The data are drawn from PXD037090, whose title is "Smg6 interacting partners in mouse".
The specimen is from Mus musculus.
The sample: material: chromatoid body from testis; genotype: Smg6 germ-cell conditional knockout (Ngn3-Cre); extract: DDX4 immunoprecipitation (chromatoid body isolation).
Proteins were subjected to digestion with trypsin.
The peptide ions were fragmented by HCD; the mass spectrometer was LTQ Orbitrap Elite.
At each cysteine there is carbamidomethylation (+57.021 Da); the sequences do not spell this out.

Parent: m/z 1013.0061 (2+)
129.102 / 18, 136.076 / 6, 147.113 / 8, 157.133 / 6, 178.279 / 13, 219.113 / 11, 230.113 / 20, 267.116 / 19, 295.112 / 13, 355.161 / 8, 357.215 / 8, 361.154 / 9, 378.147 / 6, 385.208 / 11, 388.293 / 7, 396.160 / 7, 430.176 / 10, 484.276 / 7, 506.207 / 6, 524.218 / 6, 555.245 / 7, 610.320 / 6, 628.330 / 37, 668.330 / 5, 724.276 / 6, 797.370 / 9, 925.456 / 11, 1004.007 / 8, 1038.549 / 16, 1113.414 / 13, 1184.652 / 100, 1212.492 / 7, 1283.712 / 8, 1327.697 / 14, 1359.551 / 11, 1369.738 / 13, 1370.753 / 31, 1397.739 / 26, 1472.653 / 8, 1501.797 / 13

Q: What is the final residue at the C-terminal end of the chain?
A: K = lysine.

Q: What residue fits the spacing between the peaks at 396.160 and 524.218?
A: Here the gap is 128.058, a match for glutamine (Q) with its residue mass of 128.059.

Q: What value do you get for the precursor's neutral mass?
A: 2023.998 Da. Working: subtract the proton mass 1.00728 from the m/z, then multiply by 2.

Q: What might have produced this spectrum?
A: YMTQMSVPEQAELEKLK (confidence 99%)

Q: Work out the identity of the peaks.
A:
| m/z | ion |
|---|---|
| 1184.652 | y10 |
| 1370.753 | y12 |
| 230.113 | TQ internal |
| 267.116 | a2 |
| 129.102 | y1-H2O |
| 295.112 | b2 |
| 1501.797 | y13 |
| 361.154 | MTQ internal |
| 1004.007 | p-H2O²⁺ |
| 1283.712 | y11 |
| 355.161 | PEQ internal |
| 147.113 | y1 |
| 388.293 | y3 |
| 396.160 | b3 |
| 555.245 | PEQAE internal |
| 524.218 | b4 |
| 136.076 | Y immonium |
| 378.147 | b3-H2O |
| 724.276 | b6-H2O |
| 506.207 | b4-H2O |
| 668.330 | PEQAEL internal |
Probably mixed in: AIAEELAPERGFLPPASEK (2+), giving b4 385.208, y6 628.330, y12 1327.697, b13 1397.739